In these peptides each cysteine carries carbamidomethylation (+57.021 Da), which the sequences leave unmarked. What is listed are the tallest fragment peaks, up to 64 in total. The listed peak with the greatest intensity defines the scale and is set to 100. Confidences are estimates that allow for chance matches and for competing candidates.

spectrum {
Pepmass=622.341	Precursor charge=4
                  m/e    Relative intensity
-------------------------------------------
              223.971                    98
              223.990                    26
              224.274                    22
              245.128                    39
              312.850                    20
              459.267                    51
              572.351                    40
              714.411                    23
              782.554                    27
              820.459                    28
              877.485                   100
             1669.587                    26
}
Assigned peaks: 459.267 y5, 572.351 y6, 877.485 y9
Leading candidate: QTTIHGEASTLLPFIYAALAAAAR
Probability correct: 60%
Also possible: none of these, 40%

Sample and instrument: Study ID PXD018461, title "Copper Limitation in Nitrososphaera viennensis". organism=Nitrososphaera viennensis EN76. The sample: strain: EN76; material: cells; treatment: copper limitation (TETA chelator); time: 13 days; extract: TRIzol protein extract. The proteins underwent trypsin digestion. MS/MS acquired on Q Exactive Plus. These are deconvoluted peaks, so an ion of higher charge, the precursor included, can appear at its 1+ m/z.